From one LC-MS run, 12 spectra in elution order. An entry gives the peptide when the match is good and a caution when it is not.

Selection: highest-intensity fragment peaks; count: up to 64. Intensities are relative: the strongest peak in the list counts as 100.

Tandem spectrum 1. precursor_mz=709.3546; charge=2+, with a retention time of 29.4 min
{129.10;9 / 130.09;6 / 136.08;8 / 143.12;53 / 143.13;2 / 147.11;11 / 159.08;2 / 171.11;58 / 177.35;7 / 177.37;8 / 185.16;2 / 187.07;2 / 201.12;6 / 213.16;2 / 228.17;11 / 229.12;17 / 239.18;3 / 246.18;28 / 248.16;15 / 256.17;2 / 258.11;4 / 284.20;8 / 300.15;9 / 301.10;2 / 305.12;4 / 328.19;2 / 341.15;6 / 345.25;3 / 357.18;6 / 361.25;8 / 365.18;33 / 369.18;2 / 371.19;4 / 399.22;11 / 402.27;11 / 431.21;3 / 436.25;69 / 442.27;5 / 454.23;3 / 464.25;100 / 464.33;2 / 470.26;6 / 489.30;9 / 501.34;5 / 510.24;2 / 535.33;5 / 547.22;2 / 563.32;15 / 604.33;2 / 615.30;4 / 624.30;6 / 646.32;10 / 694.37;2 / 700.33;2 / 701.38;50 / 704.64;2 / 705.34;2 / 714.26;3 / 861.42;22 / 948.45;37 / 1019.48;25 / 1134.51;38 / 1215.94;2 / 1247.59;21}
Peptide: AVLDASC(cam)PN(deam)QITK
Estimated probability: 98%
Assigned peaks:
147.11  y1
248.16  y2
361.25  y3
489.30  y4
604.33  y5
701.38  y6
861.42  y7
431.21  y7^2+
948.45  y8
1019.48  y9
510.24  y9^2+
1134.51  y10
1247.59  y11
624.30  y11^2+
171.11  b2
284.20  b3
399.22  b4
470.26  b5
129.10  y1-H2O
130.09  y1-NH3
615.30  y11-H2O^2+
143.12  a2
442.27  a5
159.08  internal AS
185.16  internal VL-CO
187.07  internal DA
201.12  internal LD-CO
213.16  internal VL
229.12  internal LD
300.15  internal LDA
328.19  internal VLD
341.15  internal PN(deam)Q
357.18  internal N(deam)QI
454.23  internal PN(deam)QI

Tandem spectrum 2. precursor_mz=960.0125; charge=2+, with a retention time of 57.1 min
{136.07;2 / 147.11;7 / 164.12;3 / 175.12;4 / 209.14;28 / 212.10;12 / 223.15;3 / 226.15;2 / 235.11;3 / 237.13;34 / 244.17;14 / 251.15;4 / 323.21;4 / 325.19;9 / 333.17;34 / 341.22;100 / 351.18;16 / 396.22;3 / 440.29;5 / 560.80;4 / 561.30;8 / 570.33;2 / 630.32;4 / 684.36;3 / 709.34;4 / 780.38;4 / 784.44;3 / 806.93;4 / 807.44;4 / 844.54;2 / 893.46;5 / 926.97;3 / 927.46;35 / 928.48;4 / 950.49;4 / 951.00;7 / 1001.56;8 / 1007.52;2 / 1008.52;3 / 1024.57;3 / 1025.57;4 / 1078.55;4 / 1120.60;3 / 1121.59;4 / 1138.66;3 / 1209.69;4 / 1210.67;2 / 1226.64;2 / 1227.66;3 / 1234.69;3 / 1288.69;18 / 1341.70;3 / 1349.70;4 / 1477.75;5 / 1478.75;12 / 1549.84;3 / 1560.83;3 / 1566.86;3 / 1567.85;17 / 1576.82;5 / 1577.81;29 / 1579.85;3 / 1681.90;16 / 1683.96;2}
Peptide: HVNPNFAINLIDEVPPK isolated at M+2
Estimated probability: 75%
Other candidates: HVNPNFAIN(deam)LIDEVPPK isolated at M+1 15%
Assigned peaks, taking the likeliest candidate:
147.11  y1
244.17  y2
341.22  y3
440.29  y4
684.36  y6
1024.57  y9
1566.86  y14
237.13  b2
351.18  b3
709.34  b6
780.38  b7
893.46  b8
1007.52  b9
1120.60  b10
560.80  b10^2+
1477.75  b13
1576.82  b14
226.15  y2-H2O
323.21  y3-H2O
1549.84  y14-NH3
333.17  b3-H2O
209.14  a2
950.49  p-NH3^2+
212.10  internal NP
561.30  b10^2+ isotope
951.00  p-NH3^2+ isotope
1008.52  b9 isotope
1025.57  y9 isotope
1478.75  b13 isotope
1567.85  y14 isotope
1577.81  b14 isotope

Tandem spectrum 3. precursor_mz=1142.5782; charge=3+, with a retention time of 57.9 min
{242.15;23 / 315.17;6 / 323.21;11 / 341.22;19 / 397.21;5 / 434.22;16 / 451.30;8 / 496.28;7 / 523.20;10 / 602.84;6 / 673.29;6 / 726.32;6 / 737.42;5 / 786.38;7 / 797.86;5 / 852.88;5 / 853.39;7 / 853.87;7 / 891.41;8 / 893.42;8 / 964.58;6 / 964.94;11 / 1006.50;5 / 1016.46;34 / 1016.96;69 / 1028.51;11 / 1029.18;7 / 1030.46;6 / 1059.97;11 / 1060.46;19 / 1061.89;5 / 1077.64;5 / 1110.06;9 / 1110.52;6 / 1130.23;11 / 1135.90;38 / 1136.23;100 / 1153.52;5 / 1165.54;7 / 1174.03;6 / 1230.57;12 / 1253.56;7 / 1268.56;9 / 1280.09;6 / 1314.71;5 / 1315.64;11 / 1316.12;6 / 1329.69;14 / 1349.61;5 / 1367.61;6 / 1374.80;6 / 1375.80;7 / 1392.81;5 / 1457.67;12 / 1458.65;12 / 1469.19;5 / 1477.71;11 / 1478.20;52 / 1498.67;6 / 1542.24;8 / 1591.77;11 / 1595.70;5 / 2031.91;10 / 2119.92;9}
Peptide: QIVKPDIAVIQ(deam)VSPPDQHGFC(cam)SLGTSVDC(cam)VR isolated at M+2
Estimated probability: 85%
Assigned peaks:
434.22  y3
893.42  y8
1006.50  y9
1253.56  y11
1457.67  y13
797.86  y14^2+
2031.91  y18
1016.46  y18^2+
1059.97  y19^2+
1174.03  y21^2+
1230.57  y22^2+
1280.09  y23^2+
1315.64  y24^2+
1478.20  y27^2+
1542.24  y28^2+
1591.77  y29^2+
242.15  b2
341.22  b3
964.58  b9
1392.81  b13
852.88  y15-H2O^2+
853.39  y15-NH3^2+
1469.19  y27-H2O^2+
323.21  b3-H2O
451.30  b4-H2O
1374.80  b13-H2O
1375.80  b13-NH3
1135.90  p-H2O^3+
1136.23  p-NH3^3+
397.21  internal PDIA
496.28  internal PDIAV
1016.96  y18^2+ isotope
1060.46  y19^2+ isotope

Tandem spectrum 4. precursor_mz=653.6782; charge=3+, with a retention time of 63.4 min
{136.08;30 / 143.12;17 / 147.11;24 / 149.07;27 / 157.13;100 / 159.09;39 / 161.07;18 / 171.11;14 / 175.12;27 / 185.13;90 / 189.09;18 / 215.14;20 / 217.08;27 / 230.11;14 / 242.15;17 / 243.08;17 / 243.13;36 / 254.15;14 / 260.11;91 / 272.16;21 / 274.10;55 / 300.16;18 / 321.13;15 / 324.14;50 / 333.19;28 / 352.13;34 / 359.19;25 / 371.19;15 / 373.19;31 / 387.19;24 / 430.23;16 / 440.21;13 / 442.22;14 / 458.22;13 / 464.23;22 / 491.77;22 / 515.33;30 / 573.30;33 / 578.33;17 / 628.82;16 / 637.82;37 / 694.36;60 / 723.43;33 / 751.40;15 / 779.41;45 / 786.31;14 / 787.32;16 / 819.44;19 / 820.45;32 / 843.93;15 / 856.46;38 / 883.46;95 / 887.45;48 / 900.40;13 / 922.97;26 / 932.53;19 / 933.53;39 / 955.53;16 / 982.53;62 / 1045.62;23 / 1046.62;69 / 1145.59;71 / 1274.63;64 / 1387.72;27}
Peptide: IASEGLLEYVC(cam)AHNLLR isolated at M+1
Estimated probability: 99%
Assigned peaks:
175.12  y1
515.33  y4
723.43  y6
883.46  y7
982.53  y8
491.77  y8^2+
1145.59  y9
573.30  y9^2+
1274.63  y10
637.82  y10^2+
1387.72  y11
694.36  y11^2+
779.41  y13^2+
843.93  y14^2+
887.45  y15^2+
922.97  y16^2+
185.13  b2
272.16  b3
458.22  b5
628.82  y10-H2O^2+
254.15  b3-H2O
440.21  b5-H2O
157.13  a2
430.23  a5
143.12  internal GL-CO
171.11  internal GL
189.09  internal SE-CO
215.14  internal LE-CO
217.08  internal SE
243.13  internal LE
260.11  internal VC(cam)
274.10  internal SEG
300.16  internal EGL
387.19  internal SEGL
136.08  Y immonium

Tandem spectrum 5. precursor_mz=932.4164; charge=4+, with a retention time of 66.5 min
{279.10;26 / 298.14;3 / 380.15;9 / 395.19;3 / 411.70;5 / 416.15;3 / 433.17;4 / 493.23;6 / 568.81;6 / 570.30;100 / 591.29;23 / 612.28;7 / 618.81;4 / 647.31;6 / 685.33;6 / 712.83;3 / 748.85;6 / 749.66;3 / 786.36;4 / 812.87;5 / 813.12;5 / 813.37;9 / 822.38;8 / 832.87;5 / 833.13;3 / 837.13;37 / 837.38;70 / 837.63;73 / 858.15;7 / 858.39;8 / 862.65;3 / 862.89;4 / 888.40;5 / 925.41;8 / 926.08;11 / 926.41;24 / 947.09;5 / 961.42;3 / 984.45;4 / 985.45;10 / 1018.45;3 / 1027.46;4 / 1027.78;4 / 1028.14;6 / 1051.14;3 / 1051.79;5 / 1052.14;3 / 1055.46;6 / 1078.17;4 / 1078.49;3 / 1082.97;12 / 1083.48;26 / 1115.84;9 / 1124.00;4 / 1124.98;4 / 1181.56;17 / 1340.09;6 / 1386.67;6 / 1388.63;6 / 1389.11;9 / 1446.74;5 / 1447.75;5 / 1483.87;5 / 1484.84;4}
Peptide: YDTPPAELTQNTFHGMFYDWEPVYHDPPSNR isolated at M+2
Estimated probability: 80%
Other candidates: YDTPPAELTQN(deam)TFHGMFYDWEPVYHDPPSNR isolated at M+1 15%
Assigned peaks, taking the likeliest candidate:
570.30  y5
685.33  y6
822.38  y7
411.70  y7^2+
985.45  y8
493.23  y8^2+
1181.56  y10
591.29  y10^2+
748.85  y12^2+
961.42  y15^2+
1055.46  y17^2+
1124.00  y18^2+
749.66  y18^3+
984.45  y24^3+
1027.46  y25^3+
1051.14  y26^3+
1083.48  y27^3+
1115.84  y28^3+
837.13  y28^4+
279.10  b2
380.15  b3
298.14  internal PAE
395.19  internal PPAE
416.15  internal YHD
612.28  internal PVYHD
837.38  y28^4+ isotope
837.63  y28^4+ 2nd isotope

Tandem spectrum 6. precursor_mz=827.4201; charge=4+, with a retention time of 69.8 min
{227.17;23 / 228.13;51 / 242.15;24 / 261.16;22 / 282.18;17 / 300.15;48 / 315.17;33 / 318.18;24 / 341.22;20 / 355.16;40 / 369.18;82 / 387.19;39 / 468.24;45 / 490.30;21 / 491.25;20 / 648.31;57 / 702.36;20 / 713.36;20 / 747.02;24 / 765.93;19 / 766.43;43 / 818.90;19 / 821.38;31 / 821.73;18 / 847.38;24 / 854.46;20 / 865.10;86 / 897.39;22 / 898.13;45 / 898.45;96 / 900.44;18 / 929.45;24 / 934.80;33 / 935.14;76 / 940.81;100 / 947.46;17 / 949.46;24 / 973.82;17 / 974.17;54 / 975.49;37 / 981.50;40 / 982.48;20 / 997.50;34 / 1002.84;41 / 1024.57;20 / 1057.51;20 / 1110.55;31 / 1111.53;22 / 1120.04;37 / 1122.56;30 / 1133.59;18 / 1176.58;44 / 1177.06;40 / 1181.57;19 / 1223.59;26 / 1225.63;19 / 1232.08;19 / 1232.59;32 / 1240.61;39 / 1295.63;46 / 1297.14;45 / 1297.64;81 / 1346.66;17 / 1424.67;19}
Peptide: ADLSVQVIQLSERLEEAEGGAESQFETNKK isolated at M+1
Estimated probability: 90%
Assigned peaks:
490.30  y4
981.50  y8
491.25  y8^2+
1110.55  y9
1181.57  y10
1295.63  y12
648.31  y12^2+
1424.67  y13
1120.04  y20^2+
747.02  y20^3+
1176.58  y21^2+
1240.61  y22^2+
1297.14  y23^2+
865.10  y23^3+
1346.66  y24^2+
898.13  y24^3+
940.81  y25^3+
973.82  y26^3+
1002.84  y27^3+
300.15  b3
387.19  b4
1111.53  y20-NH3^2+
1232.08  y22-NH3^2+
369.18  b4-H2O
468.24  b5-H2O
997.50  b18-NH3^2+
228.13  internal VQ
242.15  internal IQ
315.17  internal SVQ
341.22  internal QVI
898.45  y24^3+ isotope
1232.59  y22-NH3^2+ isotope
1297.64  y23^2+ isotope

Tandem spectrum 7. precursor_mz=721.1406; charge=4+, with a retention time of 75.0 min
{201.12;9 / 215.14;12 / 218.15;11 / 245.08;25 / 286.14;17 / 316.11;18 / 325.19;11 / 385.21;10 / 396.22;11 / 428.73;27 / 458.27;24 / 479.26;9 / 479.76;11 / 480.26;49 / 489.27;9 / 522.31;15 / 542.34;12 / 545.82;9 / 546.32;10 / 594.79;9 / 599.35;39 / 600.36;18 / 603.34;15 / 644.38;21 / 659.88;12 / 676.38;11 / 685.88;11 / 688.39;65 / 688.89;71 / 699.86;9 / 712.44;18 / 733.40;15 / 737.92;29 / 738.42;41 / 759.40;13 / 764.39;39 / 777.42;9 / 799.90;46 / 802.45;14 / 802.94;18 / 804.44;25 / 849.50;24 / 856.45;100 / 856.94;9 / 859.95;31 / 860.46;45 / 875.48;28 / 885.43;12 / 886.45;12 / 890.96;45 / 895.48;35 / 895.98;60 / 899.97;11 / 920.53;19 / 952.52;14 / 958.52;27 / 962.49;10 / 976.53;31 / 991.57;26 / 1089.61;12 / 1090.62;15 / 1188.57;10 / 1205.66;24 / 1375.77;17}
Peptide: KFGFPVGAATLADEVGIDVAAHIGPNLAK isolated at M+3
Estimated probability: 99%
Assigned peaks:
218.15  y2
542.34  y5
599.35  y6
712.44  y7
849.50  y8
920.53  y9
991.57  y10
1090.62  y11
545.82  y11^2+
1205.66  y12
603.34  y12^2+
659.88  y13^2+
1375.77  y14
688.39  y14^2+
737.92  y15^2+
802.45  y16^2+
859.95  y17^2+
895.48  y18^2+
480.26  b4
676.38  b6
733.40  b7
804.44  b8
875.48  b9
976.53  b10
1089.61  b11
201.12  y2-NH3
958.52  b10-H2O
479.76  b10-H2O^2+
886.45  b18-NH3^2+
215.14  internal TL
245.08  internal DE
286.14  internal EVG
316.11  internal ADE
325.19  internal PNL
385.21  internal VGID
396.22  internal PNLA
546.32  y11^2+ isotope
688.89  y14^2+ isotope
738.42  y15^2+ isotope
802.94  y16^2+ isotope
860.46  y17^2+ isotope
895.98  y18^2+ isotope

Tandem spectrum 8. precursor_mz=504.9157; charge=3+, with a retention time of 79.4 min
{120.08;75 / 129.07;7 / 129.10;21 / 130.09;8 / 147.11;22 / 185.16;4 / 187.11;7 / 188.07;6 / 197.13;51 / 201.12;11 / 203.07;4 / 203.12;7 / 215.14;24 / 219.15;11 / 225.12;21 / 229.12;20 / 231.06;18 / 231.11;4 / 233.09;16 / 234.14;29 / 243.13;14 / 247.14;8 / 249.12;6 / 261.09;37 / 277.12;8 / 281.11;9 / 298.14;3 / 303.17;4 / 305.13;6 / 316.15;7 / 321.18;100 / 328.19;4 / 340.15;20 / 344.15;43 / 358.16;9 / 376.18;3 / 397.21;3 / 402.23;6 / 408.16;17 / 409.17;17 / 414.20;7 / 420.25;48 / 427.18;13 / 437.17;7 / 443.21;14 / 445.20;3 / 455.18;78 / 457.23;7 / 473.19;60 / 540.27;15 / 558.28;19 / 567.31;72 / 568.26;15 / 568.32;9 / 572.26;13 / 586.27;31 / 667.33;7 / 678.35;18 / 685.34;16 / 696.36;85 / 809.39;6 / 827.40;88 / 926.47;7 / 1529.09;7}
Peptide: EIDDLVMEFVSSK isolated at M+1
Estimated probability: 99%
Assigned peaks:
147.11  y1
234.14  y2
321.18  y3
420.25  y4
567.31  y5
696.36  y6
827.40  y7
414.20  y7^2+
926.47  y8
243.13  b2
358.16  b3
473.19  b4
586.27  b5
685.34  b6
129.10  y1-H2O
130.09  y1-NH3
303.17  y3-H2O
402.23  y4-H2O
678.35  y6-H2O
809.39  y7-H2O
225.12  b2-H2O
340.15  b3-H2O
455.18  b4-H2O
568.26  b5-H2O
667.33  b6-H2O
215.14  a2
558.28  a5
187.11  internal VS
201.12  internal ID-CO
203.07  internal DD-CO
203.12  internal VM-CO
219.15  internal FV-CO
229.12  internal ID
231.06  internal DD
231.11  internal VM
233.09  internal ME-CO
247.14  internal FV
249.12  internal EF-CO
261.09  internal ME
277.12  internal EF
328.19  internal DLV
344.15  internal IDD
376.18  internal EFV
408.16  internal MEF
457.23  internal IDDL
120.08  F immonium

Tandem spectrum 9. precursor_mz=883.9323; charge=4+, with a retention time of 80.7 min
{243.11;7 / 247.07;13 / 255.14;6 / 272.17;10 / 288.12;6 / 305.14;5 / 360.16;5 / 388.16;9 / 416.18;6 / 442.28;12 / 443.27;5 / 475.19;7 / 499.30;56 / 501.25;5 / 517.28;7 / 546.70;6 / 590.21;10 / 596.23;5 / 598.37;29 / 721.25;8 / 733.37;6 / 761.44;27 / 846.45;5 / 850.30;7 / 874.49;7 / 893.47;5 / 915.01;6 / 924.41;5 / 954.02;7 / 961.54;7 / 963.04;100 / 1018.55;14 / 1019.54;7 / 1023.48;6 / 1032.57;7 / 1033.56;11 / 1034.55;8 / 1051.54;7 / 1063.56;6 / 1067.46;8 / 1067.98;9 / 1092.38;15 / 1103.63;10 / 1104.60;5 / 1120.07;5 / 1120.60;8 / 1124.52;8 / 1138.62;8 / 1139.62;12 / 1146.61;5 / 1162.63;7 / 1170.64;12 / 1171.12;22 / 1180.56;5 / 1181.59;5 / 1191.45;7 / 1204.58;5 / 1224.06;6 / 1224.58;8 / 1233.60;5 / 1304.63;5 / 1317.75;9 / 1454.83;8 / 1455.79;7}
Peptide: MDIDDMENQVTDAQPPYIHTLAASLYVGGLPR isolated at M+2
Estimated probability: 95%
Assigned peaks:
272.17  y2
442.28  y4
499.30  y5
598.37  y6
761.44  y7
961.54  y9
1032.57  y10
1103.63  y11
1317.75  y13
1454.83  y14
963.04  y18^2+
1170.64  y22^2+
247.07  b2
360.16  b3
475.19  b4
590.21  b5
721.25  b6
850.30  b7
1092.38  b9
1191.45  b10
255.14  y2-NH3
954.02  y18-H2O^2+
1018.55  y19-NH3^2+
243.11  internal NQ
288.12  internal TDA
416.18  internal TDAQ

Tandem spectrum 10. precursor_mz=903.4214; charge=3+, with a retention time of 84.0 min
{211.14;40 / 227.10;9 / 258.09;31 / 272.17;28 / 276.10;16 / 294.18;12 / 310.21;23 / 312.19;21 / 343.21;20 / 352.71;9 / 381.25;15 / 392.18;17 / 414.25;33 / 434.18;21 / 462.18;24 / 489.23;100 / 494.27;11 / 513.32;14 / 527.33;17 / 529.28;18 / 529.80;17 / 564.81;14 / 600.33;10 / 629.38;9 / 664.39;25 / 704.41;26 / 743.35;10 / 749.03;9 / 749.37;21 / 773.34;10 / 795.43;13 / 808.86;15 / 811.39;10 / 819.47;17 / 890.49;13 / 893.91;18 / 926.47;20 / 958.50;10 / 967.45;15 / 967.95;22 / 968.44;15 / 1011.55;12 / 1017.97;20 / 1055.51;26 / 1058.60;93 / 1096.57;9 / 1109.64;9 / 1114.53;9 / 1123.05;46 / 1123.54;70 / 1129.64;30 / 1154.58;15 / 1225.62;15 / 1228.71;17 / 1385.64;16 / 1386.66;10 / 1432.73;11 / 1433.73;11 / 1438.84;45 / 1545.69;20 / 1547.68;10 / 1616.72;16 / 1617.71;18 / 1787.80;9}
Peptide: GSMWPLTFGLAC(cam)C(cam)AVEMMHIAAPR isolated at M+2
Estimated probability: 99%
Assigned peaks:
272.17  y2
343.21  y3
414.25  y4
527.33  y5
664.39  y6
795.43  y7
926.47  y8
1055.51  y9
1154.58  y10
1225.62  y11
1385.64  y12
1545.69  y13
773.34  y13^2+
1616.72  y14
808.86  y14^2+
893.91  y16^2+
967.45  y17^2+
1017.97  y18^2+
1123.05  y20^2+
276.10  b3
462.18  b4
1114.53  y20-NH3^2+
258.09  b3-H2O
434.18  a4
294.18  internal PLT-H2O
312.19  internal PLT
967.95  y17^2+ isotope
1123.54  y20^2+ isotope
1617.71  y14 isotope

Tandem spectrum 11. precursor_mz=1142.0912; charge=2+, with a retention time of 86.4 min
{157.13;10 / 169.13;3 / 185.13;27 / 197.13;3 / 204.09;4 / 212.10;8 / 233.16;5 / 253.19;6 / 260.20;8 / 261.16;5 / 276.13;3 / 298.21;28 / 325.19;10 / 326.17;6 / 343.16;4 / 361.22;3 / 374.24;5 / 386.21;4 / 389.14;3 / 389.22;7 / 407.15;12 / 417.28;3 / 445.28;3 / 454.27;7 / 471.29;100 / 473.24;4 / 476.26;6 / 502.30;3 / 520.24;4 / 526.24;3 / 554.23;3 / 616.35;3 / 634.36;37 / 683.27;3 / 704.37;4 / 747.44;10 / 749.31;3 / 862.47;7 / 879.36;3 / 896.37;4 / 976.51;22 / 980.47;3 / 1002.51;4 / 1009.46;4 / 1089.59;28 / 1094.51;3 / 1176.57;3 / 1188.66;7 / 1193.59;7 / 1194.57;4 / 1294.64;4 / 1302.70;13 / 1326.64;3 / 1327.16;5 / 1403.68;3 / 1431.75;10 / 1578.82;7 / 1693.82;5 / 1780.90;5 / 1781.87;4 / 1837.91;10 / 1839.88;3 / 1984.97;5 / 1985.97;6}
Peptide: ALIFGSDFQ(deam)NVINDIYPNLK isolated at M+1
Estimated probability: 90%
Assigned peaks:
260.20  y2
374.24  y3
471.29  y4
634.36  y5
747.44  y6
862.47  y7
976.51  y8
1089.59  y9
1188.66  y10
1302.70  y11
1431.75  y12
1578.82  y13
1837.91  y16
1984.97  y17
185.13  b2
298.21  b3
445.28  b4
502.30  b5
980.47  b9
1094.51  b10
1193.59  b11
454.27  y4-NH3
1176.57  b11-NH3
1403.68  b13-NH3
157.13  a2
417.28  a4
212.10  internal PN
233.16  internal IF-CO
261.16  internal IF
325.19  internal PNL
343.16  internal Q(deam)NV
407.15  internal FGSD
1985.97  y17 isotope

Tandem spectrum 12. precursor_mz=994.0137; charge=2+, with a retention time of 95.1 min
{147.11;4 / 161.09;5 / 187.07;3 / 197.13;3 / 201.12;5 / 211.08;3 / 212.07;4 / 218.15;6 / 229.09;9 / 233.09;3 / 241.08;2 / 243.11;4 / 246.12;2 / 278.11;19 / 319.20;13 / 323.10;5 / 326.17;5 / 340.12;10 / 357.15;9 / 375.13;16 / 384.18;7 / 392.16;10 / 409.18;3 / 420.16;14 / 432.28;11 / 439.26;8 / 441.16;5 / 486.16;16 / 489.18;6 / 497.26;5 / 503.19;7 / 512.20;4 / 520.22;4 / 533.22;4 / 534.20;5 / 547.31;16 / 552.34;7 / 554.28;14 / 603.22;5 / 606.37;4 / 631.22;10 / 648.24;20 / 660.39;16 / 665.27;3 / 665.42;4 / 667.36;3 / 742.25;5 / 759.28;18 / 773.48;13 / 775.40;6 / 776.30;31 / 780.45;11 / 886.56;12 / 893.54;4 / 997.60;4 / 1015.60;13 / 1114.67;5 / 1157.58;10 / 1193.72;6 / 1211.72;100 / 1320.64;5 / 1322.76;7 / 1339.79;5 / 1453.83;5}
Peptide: C(pyrocam)IYNNQPVELLLDLTAK
Estimated probability: 70%
Assigned peaks:
147.11  y1
218.15  y2
319.20  y3
432.28  y4
547.31  y5
660.39  y6
773.48  y7
886.56  y8
1015.60  y9
1114.67  y10
1211.72  y11
606.37  y11^2+
1339.79  y12
1453.83  y13
420.16  b3
534.20  b4
648.24  b5
776.30  b6
201.12  y2-NH3
997.60  y9-H2O
1193.72  y11-H2O
1322.76  y12-NH3
631.22  b5-NH3
759.28  b6-NH3
197.13  internal PV
229.09  internal NN
243.11  internal NQ
278.11  internal YN
326.17  internal PVE
357.15  internal NNQ
392.16  internal YNN
439.26  internal PVEL
520.22  internal YNNQ
552.34  internal PVELL
665.42  internal PVELLL

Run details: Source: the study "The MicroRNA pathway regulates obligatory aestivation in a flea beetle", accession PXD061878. The material is from Psylliodes chrysocephalus. Sample conditions: material: whole body, adult females (pool of 4). Protein digestion was performed with trypsin. Acquisition details: instrument Q Exactive, fragmentation HCD.